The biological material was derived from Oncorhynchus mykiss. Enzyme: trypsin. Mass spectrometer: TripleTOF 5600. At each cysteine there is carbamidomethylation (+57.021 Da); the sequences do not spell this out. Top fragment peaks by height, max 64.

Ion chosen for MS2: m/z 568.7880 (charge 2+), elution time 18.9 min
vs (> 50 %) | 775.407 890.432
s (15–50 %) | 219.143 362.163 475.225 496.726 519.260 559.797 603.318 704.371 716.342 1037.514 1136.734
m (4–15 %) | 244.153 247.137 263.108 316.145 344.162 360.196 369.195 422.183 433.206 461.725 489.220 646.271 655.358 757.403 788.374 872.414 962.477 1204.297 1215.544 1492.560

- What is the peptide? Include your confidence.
  VFDATKDNAR (secure)

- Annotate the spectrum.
  b3-H2O	344.162
y3	360.196
b4	433.206
y4	475.225
y9^2+	519.260
y5	603.318
y6	704.371
y7-H2O	757.403
y7	775.407
y8-H2O	872.414
y8	890.432
b9	962.477
y9	1037.514

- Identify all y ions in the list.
  y3, y4, y5, y6, y7, y8 and y9.